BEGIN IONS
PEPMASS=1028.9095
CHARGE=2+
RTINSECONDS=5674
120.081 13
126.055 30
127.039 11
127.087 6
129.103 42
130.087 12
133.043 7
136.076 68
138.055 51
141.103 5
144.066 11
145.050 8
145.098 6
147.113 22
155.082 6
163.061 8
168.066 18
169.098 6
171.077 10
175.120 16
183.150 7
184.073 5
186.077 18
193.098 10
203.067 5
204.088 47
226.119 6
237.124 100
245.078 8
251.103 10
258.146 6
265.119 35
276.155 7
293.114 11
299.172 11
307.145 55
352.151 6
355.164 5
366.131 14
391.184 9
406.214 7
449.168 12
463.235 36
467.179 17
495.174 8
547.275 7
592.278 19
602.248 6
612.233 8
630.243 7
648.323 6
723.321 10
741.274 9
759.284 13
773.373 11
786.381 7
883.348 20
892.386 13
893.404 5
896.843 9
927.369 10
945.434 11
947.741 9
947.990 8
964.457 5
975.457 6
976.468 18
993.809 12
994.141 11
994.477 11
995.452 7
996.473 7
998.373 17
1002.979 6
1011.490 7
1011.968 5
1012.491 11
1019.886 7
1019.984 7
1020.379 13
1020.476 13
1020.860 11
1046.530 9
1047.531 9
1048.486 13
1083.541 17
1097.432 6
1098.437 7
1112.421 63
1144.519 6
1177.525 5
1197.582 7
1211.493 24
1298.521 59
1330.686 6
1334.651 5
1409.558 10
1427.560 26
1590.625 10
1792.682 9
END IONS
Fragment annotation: 129.103 y1-18, 130.087 y1-17, 133.043 immonium C(cam), 136.076 immonium Y, 147.113 y1, 203.067 SD internal, 237.124 a2, 251.103 YS internal, 265.119 b2, 293.114 YE internal, 307.145 y2, 352.151 b3, 366.131 YSD internal, 406.214 y3, 449.168 b4-18, 463.235 y4, 467.179 b4, 495.174 SDYE internal, 592.278 y5, 602.248 a5, 612.233 b5-18, 630.243 b5, 723.321 y6, 741.274 b6-18, 759.284 b6, 883.348 y7, 896.843 y15^2, 927.369 b8-18, 998.373 y8, 1112.421 y9, 1211.493 y10, 1298.521 y11, 1409.558 y12-18, 1427.560 y12, 1590.625 y13, 1792.682 y15
Call: TYSDYESVNDC(+57.02)MEGVC(+57.02)K
Chance of being right: 99%
Mods: carbamidomethylation on C11 and carbamidomethylation on C16
Chemical formula: C83H125N21O34S3
Monoisotopic mass: 2055.7860 Da
Matched intensity: 54%
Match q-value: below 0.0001
Source protein: Enhancer of rudimentary homolog (A0A8R1WJT1)
Organism: Bombyx mori
Precursor neutral mass: 2055.804 Da

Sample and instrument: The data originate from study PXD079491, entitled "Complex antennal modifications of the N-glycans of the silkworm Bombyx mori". The sample was sourced from Bombyx mori. Experimental condition: extract: HILIC glycopeptide enrichment, trypsin in-solution digest. The digesting enzyme was trypsin. Instrument: Q Exactive HF; fragmentation: HCD.